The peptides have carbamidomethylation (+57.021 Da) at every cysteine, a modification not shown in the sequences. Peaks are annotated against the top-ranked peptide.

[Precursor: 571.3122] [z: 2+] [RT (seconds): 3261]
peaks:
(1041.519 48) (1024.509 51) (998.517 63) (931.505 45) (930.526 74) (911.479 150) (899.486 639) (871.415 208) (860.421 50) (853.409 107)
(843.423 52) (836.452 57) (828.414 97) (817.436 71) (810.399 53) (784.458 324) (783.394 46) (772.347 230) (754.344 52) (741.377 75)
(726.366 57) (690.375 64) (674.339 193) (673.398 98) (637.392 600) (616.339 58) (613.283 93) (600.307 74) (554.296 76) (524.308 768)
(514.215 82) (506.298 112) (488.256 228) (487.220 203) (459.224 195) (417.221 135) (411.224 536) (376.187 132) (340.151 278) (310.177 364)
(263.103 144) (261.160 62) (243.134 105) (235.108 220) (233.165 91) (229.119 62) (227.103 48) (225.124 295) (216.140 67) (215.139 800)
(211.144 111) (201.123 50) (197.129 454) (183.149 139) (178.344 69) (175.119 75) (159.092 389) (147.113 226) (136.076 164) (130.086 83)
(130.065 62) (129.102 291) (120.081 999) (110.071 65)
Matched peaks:
m/z 120.081: immonium F
m/z 215.139: a2
m/z 524.308: y4
m/z 899.486: y7
m/z 637.392: y5
m/z 411.224: y3
m/z 310.177: y2
m/z 784.458: y6
m/z 225.124: b2-H2O
m/z 129.102: y1-H2O
m/z 340.151: b3-H2O
m/z 147.113: y1
m/z 235.108: internal DF-CO
m/z 487.220: b4-H2O
m/z 136.076: immonium Y
m/z 263.103: internal DF
m/z 376.187: internal LDF
m/z 506.298: y4-H2O
m/z 243.134: b2
m/z 233.165: internal FI-CO
m/z 130.086: y1-NH3
m/z 600.307: b5-H2O
m/z 229.119: internal LD
m/z 261.160: internal FI
m/z 201.123: internal LD-CO
Putative peptide: ELDFILTYK
Match probability: 0.99
Calculated monoisotopic mass: 1140.6067 Da | Mass error: +2.8 ppm

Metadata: Derived from Arabidopsis thaliana. Conditions of this sample: material: whole seedlings; time: 11 days old. Enzyme: trypsin. The fragmentation method was HCD, and the measurements were made on Orbitrap Fusion Lumos.